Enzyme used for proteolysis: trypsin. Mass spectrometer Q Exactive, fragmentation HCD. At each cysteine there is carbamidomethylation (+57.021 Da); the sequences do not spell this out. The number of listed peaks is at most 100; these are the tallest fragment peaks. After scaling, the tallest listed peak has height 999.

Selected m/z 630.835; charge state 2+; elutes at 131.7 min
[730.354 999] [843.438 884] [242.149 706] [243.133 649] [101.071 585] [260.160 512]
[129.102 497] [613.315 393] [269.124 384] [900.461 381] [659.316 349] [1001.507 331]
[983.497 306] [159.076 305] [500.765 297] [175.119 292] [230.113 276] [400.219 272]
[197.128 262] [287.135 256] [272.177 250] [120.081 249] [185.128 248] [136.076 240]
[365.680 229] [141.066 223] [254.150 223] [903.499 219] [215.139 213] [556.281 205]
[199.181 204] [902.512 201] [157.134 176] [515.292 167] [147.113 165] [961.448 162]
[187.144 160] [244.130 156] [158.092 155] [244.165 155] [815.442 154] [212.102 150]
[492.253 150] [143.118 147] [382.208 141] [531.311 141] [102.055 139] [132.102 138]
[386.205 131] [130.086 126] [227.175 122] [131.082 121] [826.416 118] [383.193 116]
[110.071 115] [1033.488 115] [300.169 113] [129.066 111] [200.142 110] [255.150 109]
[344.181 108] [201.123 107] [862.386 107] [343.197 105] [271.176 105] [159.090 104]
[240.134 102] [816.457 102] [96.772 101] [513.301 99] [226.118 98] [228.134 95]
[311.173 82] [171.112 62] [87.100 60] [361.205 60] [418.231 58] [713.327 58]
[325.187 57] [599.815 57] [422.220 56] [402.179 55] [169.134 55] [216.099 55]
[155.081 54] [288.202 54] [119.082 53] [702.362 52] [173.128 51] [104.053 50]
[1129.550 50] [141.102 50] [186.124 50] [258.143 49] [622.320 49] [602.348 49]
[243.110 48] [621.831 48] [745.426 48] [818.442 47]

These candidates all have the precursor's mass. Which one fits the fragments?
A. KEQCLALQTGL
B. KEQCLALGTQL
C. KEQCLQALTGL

Answer B: KEQCLALGTQL. Matched ions (b and y): 12 for A, 16 for B and 6 for C.

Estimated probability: 99%
Peak labels: y1 = 132.102, y2 = 260.160, y3 = 361.205, y4 = 418.231, y5 = 531.311, y6 = 602.348, b2 = 258.143, b3 = 386.205, b5 = 659.316, b6 = 730.354, b6^2 = 365.680, b7 = 843.438, b7^2 = 422.220, b8 = 900.461, b9 = 1001.507, b10 = 1129.550, y2-18 = 242.149, y2-17 = 243.133, y3-18 = 343.197, y3-17 = 344.181, y4-18 = 400.219, y5-18 = 513.301, b2-18 = 240.134, b6-17 = 713.327, b7-17 = 826.416, b9-18 = 983.497, b9-18^2 = 492.253, b10-18^2 = 556.281, a6 = 702.362, a7 = 815.442, p-18^2 = 621.831, p-17^2 = 622.320, GTQ-18 internal = 269.124, GTQ internal = 287.135, QCL internal = 402.179, immonium Q = 101.071, immonium E = 102.055